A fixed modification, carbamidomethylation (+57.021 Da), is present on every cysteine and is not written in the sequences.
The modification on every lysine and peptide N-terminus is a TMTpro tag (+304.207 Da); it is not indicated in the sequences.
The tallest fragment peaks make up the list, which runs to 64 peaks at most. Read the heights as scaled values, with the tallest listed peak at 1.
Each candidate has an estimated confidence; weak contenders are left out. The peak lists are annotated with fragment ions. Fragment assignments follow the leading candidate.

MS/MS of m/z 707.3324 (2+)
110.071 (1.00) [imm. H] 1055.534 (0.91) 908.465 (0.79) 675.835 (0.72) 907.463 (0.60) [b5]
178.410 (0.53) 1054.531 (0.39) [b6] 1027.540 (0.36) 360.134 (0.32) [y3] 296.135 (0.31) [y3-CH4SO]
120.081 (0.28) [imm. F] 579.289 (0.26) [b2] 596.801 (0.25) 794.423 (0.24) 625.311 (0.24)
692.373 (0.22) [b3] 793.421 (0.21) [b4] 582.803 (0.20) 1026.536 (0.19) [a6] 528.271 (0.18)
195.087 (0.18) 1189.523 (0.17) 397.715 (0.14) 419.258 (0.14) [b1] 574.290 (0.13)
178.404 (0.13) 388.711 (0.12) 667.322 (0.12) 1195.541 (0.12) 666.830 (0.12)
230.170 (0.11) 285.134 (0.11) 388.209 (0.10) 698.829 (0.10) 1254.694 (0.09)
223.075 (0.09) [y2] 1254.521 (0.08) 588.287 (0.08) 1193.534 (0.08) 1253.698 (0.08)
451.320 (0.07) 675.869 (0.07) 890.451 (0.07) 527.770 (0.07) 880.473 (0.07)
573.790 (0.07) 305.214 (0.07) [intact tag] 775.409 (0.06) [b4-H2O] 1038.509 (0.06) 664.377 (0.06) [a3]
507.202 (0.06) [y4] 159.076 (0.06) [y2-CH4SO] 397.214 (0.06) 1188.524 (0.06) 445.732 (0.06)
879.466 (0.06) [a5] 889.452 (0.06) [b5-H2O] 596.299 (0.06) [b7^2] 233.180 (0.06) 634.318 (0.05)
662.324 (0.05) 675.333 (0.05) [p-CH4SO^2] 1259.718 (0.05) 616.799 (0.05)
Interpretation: NCLTNFHGM[+15.9949]
Reliability: 0.99
Runners-up: none
Modified residues: oxidation on M9; Monoisotopic mass: 1412.6501 Da; Matched intensity: 38%; Backbone bonds with an ion: 7 of 8; From protein: Small ribosomal subunit protein eS1 (RPS3A, P61247); Residues: 95-103; Neutral mass: 1412.650 Da; Residues whose order the peaks leave open: G8-M9

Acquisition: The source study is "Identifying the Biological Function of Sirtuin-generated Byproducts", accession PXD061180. The sample comes from Homo sapiens. The sample: strain: HCT116; material: cell lysate; extract: soluble fraction after 48-58 °C heat gradient; multiplexed treatments: water control, O-acetyl-ADP-ribose, ADP-ribose, nicotinamide, NAD, AMP (1 mM each). The digestion used trypsin. Recorded with HCD fragmentation (instrument: Orbitrap Fusion Lumos).